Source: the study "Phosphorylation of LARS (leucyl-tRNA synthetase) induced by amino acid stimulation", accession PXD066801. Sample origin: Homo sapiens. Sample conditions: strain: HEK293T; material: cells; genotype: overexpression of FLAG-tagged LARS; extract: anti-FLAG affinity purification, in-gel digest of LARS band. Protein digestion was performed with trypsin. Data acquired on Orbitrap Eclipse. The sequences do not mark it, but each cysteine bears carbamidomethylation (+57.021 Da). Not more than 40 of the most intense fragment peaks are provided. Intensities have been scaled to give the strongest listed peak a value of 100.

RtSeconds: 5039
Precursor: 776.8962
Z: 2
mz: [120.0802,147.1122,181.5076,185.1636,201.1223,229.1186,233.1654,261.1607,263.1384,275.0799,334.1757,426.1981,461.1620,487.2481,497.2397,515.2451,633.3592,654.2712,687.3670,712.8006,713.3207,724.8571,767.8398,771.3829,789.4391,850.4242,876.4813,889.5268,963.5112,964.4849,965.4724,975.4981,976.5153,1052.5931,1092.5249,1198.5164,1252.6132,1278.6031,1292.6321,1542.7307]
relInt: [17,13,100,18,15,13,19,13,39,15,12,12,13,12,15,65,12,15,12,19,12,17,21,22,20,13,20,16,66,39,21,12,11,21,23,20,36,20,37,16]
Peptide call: IFDDVSSGVSQLASK
ID confidence: high, 90%
Modifications: none; Formula: C67H109N17O25; Monoisotopic mass: 1551.7781 Da; Error: -0.1 ppm; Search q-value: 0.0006; Source protein: ADP-ribosylation factor GTPase-activating protein 1 (ARFGAP1, Q8N6T3); Location: 264-278; Precursor neutral mass: 1551.778 Da; Order not shown by the fragments: I1-F2, D3-V5, G8-V9, S10-S14
Fragment ions: y10 963.5112, y13 1292.6321, y9 876.4813, y8 789.4391, a2 233.1654, imm(F) 120.0802, b2 261.1607, y1 147.1122, y6 633.3592